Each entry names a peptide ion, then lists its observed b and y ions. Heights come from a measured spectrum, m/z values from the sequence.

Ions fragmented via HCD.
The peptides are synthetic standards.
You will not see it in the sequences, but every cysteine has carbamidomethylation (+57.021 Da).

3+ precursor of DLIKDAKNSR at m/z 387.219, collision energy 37
<pre>
175.12 <282> [y1]
229.12 <197> [b2]
252.65 <94> [y4²⁺]
262.15 <234> [y2]
288.17 <132> [y5²⁺]
342.20 <14> [b3]
345.68 <58> [y6²⁺]
376.19 <999> [y3]
409.73 <269> [y7²⁺]
466.27 <45> [y8²⁺]
470.30 <21> [b4]
504.29 <254> [y4]
575.33 <576> [y5]
585.32 <68> [b5]
690.35 <913> [y6]
818.45 <135> [y7]
</pre>

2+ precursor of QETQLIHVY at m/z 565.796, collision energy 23
<pre>
182.08 <635> [y1]
258.11 <353> [b2]
281.15 <159> [y2]
359.16 <158> [b3]
418.21 <999> [y3]
425.72 <144> [b7²⁺]
437.25 <344> [y7²⁺]
475.26 <341> [b8²⁺]
531.29 <739> [y4]
600.30 <98> [b5]
644.38 <993> [y5]
713.38 <135> [b6]
772.44 <266> [y6]
850.44 <134> [b7]
873.48 <751> [y7]
949.51 <93> [b8]
</pre>

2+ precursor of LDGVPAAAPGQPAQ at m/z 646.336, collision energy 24
<pre>
147.08 <371> [y1]
218.11 <61> [y2]
229.12 <22> [b2]
286.14 <171> [b3]
315.17 <792> [y3]
385.21 <210> [b4]
443.22 <16> [y4]
482.26 <34> [b5]
553.30 <33> [b6]
597.30 <999> [y6]
624.34 <125> [b7]
668.34 <238> [y7]
695.37 <380> [b8]
739.37 <27> [y8]
792.43 <8> [b9]
849.45 <10> [b10]
907.46 <422> [y10]
977.51 <351> [b11]
1074.56 <10> [b12]
1145.59 <119> [b13]
</pre>